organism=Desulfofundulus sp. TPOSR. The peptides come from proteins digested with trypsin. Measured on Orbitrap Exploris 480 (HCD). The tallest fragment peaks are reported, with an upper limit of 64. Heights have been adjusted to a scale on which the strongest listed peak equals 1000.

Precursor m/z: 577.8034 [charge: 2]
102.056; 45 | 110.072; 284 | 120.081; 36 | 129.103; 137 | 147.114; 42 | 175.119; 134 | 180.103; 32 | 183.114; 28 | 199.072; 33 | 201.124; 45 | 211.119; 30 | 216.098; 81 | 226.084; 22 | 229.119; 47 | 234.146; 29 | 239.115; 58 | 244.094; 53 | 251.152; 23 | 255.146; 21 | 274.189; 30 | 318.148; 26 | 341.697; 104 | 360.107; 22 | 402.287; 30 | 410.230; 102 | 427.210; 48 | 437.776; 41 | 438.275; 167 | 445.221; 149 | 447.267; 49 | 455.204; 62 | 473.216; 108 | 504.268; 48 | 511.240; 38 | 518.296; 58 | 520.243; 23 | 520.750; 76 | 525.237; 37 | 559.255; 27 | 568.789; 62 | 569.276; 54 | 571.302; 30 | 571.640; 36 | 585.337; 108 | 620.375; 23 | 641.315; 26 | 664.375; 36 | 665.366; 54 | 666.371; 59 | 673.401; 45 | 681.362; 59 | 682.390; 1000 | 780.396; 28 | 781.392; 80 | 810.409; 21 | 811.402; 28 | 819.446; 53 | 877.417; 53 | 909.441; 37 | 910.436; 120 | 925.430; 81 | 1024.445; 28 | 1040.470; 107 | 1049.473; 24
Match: FSTHPPIAER (0.99)
Elemental formula: C52H79N15O15
Observed mass: 1153.592 Da
Specificity: one end was not made by the enzyme
Stretches of unproven order: S2-T3, P6-E9
Annotated peaks: 102.056 -> Imm-E; 110.072 -> Imm-H; 120.081 -> Imm-F; 175.119 -> y1; 211.119 -> int TH-CO; 239.115 -> int TH; 318.148 -> b3-H2O; 341.697 -> y6²⁺; 410.230 -> y7²⁺; 445.221 -> a4; 455.204 -> b4-H2O; 473.216 -> b4; 504.268 -> y9²⁺; 585.337 -> y5; 664.375 -> y6-H2O; 665.366 -> y6-NH3; 682.390 -> y6; 819.446 -> y7